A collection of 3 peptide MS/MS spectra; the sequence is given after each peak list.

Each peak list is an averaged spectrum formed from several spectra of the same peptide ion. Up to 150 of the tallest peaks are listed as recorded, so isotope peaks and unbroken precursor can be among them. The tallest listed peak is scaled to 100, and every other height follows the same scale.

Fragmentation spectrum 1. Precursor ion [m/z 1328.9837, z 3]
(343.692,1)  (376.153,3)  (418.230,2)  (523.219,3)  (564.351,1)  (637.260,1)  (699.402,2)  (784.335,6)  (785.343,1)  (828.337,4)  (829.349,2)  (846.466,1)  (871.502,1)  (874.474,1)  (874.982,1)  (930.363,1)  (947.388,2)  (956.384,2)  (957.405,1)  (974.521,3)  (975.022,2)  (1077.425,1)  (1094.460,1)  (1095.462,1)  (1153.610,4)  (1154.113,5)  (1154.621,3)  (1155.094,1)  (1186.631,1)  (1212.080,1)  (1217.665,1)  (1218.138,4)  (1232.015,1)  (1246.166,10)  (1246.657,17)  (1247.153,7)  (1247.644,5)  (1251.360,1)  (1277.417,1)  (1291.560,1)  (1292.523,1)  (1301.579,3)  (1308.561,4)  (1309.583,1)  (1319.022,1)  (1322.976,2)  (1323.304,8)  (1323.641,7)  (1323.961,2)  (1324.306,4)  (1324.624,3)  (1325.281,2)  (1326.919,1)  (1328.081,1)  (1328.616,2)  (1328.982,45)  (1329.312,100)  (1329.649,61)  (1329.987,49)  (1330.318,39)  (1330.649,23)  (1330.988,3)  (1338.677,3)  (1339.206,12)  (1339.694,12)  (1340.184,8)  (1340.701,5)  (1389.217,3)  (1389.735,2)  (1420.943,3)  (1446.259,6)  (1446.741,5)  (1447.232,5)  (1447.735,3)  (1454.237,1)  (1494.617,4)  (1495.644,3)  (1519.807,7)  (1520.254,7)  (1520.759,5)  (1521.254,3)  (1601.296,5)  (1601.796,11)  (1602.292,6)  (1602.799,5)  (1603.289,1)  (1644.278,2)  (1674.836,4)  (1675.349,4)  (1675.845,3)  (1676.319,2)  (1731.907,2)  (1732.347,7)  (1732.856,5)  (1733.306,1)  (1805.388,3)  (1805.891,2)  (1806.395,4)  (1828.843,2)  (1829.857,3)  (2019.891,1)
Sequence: DM[+15.9949]IFNFYFDVWGQGTTVTVSSASTKGPSVFPLAPSSK
Match probability: 90%
Other candidates: none in contention
Elemental formula: C183H270N42O56S
Interpreted peaks:
  1329.312 parent+++ isotope
  1329.649 parent+++ 2nd isotope
  1329.987 parent+++ 3rd isotope
  1328.982 parent+++
  1246.657 y26++ isotope
  1339.694 y27++ isotope
  1339.206 y27++
  1601.796 y31++ isotope
  1246.166 y26++
  1323.304 parent-NH3+++
  1340.184 y27++ 2nd isotope
  1519.807 y30++
  1247.153 y26++ 2nd isotope
  1323.641 parent-NH3+++ isotope
  1446.259 y29++
  784.335 b6
  1602.292 y31++ 2nd isotope
  1601.296 y31++
  1446.741 y29++ isotope
  1247.644 y26++ 3rd isotope
  1340.701 y27++ 3rd isotope
  1447.232 y29++ 2nd isotope
  1602.799 y31++ 3rd isotope
  1154.113 y24++ isotope
  1308.561 b10
  1674.836 y32++
  1324.306 parent-NH3+++ 3rd isotope
  1675.349 y32++ isotope
  1806.395 y34++ 2nd isotope
  1153.610 y24++
  1494.617 b11
  974.521 y20++
  1805.388 y34++
  1495.644 b11 isotope
  1675.845 y32++ 2nd isotope
  523.219 b4
  1154.621 y24++ 2nd isotope
  1447.735 y29++ 3rd isotope
  376.153 b3
  1731.907 y33++
  947.388 b7
  699.402 y7
  975.022 y20++ isotope
  1323.961 parent-NH3+++ 2nd isotope
  1805.891 y34++ isotope
  1676.319 y32++ 3rd isotope
  1322.976 parent-H2O+++
  418.230 y4
  2019.891 b17-H2O
  1309.583 b10 isotope
  637.260 b5
  874.474 y18++
  1077.425 b8-NH3
  785.343 b6 isotope
  1094.460 b8
  846.466 y8
  1291.560 b10-NH3
  930.363 b7-NH3
  874.982 y18++ isotope
  1095.462 b8 isotope
  1217.665 y25++
  1186.631 y12

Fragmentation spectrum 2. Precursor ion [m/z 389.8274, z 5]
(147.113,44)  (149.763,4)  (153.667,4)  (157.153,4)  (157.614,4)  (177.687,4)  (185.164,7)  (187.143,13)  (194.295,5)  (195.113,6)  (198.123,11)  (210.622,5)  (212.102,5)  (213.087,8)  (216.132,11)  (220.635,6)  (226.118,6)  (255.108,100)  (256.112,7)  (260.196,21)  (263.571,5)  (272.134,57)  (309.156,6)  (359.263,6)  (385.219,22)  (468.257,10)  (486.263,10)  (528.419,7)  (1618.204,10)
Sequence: DRLTISKDTSKNQVVLK
Match probability: 90%
Other candidates: none in contention
Elemental formula: C83H149N25O28
Interpreted peaks:
  255.108 b2-NH3
  272.134 b2
  147.113 y1
  385.219 b3
  260.196 y2
  198.123 internal SK-H2O
  216.132 internal SK
  468.257 b4-H2O
  486.263 b4
  256.112 b2-NH3 isotope
  359.263 y3

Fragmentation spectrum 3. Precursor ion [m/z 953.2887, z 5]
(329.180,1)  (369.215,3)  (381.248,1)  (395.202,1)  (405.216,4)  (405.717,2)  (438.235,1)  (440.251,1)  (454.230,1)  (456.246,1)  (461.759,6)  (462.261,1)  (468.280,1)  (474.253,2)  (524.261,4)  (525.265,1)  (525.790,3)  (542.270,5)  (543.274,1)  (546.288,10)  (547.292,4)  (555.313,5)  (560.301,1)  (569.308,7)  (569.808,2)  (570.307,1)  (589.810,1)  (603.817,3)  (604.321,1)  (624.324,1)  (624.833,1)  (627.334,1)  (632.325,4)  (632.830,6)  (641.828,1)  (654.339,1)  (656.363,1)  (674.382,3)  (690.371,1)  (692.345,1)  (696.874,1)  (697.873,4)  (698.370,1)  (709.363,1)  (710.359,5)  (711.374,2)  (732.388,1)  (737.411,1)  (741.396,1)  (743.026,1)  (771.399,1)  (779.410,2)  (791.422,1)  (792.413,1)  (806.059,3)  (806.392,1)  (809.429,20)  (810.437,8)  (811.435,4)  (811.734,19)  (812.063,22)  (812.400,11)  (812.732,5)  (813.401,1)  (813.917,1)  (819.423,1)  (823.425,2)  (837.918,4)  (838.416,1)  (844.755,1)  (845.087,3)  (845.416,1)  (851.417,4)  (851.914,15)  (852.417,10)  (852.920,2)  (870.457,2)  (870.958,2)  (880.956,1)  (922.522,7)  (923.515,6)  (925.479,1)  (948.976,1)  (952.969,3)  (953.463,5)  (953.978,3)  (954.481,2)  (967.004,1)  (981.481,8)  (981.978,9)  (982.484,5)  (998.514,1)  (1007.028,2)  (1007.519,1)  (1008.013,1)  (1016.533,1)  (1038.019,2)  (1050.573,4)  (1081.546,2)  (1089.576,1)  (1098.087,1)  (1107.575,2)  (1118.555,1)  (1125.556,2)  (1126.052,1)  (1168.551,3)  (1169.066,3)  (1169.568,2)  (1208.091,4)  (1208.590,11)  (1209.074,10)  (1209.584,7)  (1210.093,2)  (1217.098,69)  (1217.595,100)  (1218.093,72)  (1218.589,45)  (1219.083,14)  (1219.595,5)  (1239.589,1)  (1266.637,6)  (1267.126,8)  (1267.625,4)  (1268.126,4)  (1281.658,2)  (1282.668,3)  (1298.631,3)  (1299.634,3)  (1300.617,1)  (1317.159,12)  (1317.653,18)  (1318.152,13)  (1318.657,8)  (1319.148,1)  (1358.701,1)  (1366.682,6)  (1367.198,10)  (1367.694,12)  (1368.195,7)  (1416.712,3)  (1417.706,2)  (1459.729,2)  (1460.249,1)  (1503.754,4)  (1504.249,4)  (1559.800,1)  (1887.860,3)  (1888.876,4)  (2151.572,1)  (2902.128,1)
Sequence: GVHTFPAVLQSSGLYSLSSVVTVPSSSLGTQTYIC[+57.0215]NVNHKPSNTK
Match probability: 99%
Other candidates: none in contention
Elemental formula: C209H333N57O68S
Interpreted peaks:
  1217.595 y22++ isotope
  1218.093 y22++ 2nd isotope
  1217.098 y22++
  1218.589 y22++ 3rd isotope
  812.063 y22+++ isotope
  809.429 b8
  811.734 y22+++
  1317.653 y24++ isotope
  1318.152 y24++ 2nd isotope
  1367.694 y25++ 2nd isotope
  1317.159 y24++
  1208.590 y22-NH3++
  812.400 y22+++ 2nd isotope
  1367.198 y25++ isotope
  546.288 y5
  1209.074 y22-NH3++ isotope
  981.978 y17++ isotope
  1318.657 y24++ 3rd isotope
  981.481 y17++
  1267.126 y23++ isotope
  810.437 b8 isotope
  1368.195 y25++ 3rd isotope
  922.522 b9
  569.308 b11++
  1209.584 y22-NH3++ 2nd isotope
  461.759 b9++
  1266.637 y23++
  1366.682 y25++
  632.830 b13-NH3++
  923.515 b9 isotope
  542.270 b5
  812.732 y22+++ 3rd isotope
  710.359 b7
  982.484 y17++ 2nd isotope
  1050.573 b10
  811.435 b8 2nd isotope
  547.292 y5 isotope
  405.216 b8++
  632.325 b13-H2O++
  1208.091 y22-H2O++
  524.261 b5-H2O
  1888.876 y16-NH3 isotope
  1268.126 y23++ 3rd isotope
  1267.625 y23++ 2nd isotope
  697.873 b14++
  674.382 y6
  845.087 y23+++ isotope
  525.790 b10++
  1168.551 y21++
  1298.631 y11
  1299.634 y11 isotope
  1887.860 y16-NH3
  603.817 b12-H2O++
  1169.066 y21++ isotope
  711.374 b7 isotope
  1038.019 y18++
  1081.546 y19++
  1459.729 y27++
  1281.658 b13
  1210.093 y22-NH3++ 3rd isotope
  870.958 b17-H2O++ isotope
  569.808 b11++ isotope
  1007.028 b20-H2O++
  1107.575 b22-NH3++
  1169.568 y21++ 2nd isotope
  779.410 b15++
  870.457 b17-H2O++
  405.717 b8++ isotope
  925.479 y8
  692.345 y18+++
  462.261 b9++ isotope
  381.248 internal PAVL
  844.755 y23+++
  813.917 b16-H2O++
  1007.519 b20-H2O++ isotope
  1460.249 y27++ isotope
  698.370 b14++ isotope
  1559.800 y29++
  1300.617 y11 2nd isotope
  656.363 y6-H2O
  560.301 b11-H2O++
  845.416 y23+++ 2nd isotope
  1008.013 b20-H2O++ 2nd isotope
  791.422 b8-H2O
  329.180 y6-NH3++
  570.307 b11++ 2nd isotope
  604.321 b12-H2O++ isotope
  792.413 b8-H2O isotope
  543.274 b5 isotope
  454.230 y8-H2O++
  525.265 b5-H2O isotope
  395.202 b4

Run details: The technique used to fragment the peptides was HCD.